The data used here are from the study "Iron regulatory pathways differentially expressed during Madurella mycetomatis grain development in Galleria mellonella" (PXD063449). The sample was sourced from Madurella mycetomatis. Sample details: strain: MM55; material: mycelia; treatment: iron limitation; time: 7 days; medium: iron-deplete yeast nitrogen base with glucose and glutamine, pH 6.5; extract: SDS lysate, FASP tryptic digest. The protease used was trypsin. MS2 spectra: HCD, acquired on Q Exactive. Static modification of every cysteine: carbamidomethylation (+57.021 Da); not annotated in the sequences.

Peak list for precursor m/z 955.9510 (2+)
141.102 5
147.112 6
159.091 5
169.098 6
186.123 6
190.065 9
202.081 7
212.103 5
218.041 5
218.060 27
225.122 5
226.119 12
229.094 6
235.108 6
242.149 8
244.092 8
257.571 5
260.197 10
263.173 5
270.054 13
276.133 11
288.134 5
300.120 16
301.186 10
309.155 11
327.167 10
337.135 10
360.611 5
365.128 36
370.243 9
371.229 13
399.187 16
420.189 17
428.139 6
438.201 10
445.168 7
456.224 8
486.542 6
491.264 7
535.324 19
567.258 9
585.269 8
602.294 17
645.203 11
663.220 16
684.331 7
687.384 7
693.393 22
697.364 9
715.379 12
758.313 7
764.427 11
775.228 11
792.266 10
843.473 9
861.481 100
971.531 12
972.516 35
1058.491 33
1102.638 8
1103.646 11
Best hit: CGFSNNEIQPAGTFQLK (0.90)
Modifications: only the fixed ones
Intensity explained: 61%
Backbone bonds with an ion: 9 of 16
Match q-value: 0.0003
Protein: Zinc finger protein ZPR1 (MMYC01_200747, A0A175WIS4)
Order taken from the database: C1-G2, S4-E7, I8-Q9, G12-T13, F14-Q15
Identified fragments: 141.102 int. PA-CO | 147.112 y1+ | 169.098 int. PA | 190.065 a2+ | 202.081 int. SN | 218.060 b2+ | 226.119 int. QP | 229.094 int. NN | 235.108 int. FS | 242.149 int. IQ | 244.092 int. NE | 260.197 y2+ | 276.133 int. FQ | 327.167 int. PAGT | 337.135 a3+ | 365.128 b3+ | 370.243 y3-H2O+ | 371.229 y3-NH3+ | 445.168 int. SNNE | 535.324 y4+ | 602.294 int. PAGTFQ | 663.220 b6-NH3+ | 693.393 y6+ | 764.427 y7+ | 792.266 b7-NH3+ | 843.473 y8-H2O+ | 861.481 y8+ | 971.531 y9-H2O+ | 972.516 y9-NH3+ | 1102.638 y10+